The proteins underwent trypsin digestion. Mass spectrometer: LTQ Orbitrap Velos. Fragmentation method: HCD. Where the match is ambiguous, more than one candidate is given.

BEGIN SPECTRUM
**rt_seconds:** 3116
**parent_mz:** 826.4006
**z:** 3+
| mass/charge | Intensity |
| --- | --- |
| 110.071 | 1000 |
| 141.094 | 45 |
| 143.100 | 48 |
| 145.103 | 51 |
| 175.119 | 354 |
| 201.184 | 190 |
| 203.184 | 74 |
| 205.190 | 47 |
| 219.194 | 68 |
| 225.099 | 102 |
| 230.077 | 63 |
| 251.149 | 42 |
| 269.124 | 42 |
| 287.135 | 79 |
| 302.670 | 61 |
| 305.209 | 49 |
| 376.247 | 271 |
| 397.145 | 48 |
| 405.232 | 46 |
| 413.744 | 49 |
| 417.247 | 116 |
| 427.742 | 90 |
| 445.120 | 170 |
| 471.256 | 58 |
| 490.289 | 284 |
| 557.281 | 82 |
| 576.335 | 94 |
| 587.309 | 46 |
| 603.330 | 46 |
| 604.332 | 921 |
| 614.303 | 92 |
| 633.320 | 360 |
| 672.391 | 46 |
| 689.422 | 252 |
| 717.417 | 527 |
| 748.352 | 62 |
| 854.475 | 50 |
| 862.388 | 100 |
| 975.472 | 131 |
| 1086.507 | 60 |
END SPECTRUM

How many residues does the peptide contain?
Peptide length = 19 residues.

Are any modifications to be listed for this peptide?
Yes. Reportable: an iTRAQ 8-plex tag on the N-terminus.

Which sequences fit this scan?
(itraq8)-ANNLHSGDNFQLNDSEIER
Estimated probability: 99%

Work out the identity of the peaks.
y1 175.119, y3 417.247, y5 633.320, y6 748.352, y7 862.388, y8 975.472, b1 376.247, b2 490.289, b3 604.332, b4 717.417, b5 854.475, b5^2 427.742, b6^2 471.256, b8^2 557.281, b9^2 614.303, y2-NH3 287.135, y9-NH3 1086.507, b3-NH3 587.309, a3 576.335, a4 689.422, HS internal 225.099, DN internal 230.077, LH internal 251.149, HSGD internal 397.145, immonium H 110.071, cleaved tag 305.209

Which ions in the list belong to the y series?
y1, y3, y5, y6, y7 and y8.

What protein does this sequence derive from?
Oxysterol-binding protein (Osbpl8, A0A0G2JXN8, Rattus norvegicus), residues 321 to 339.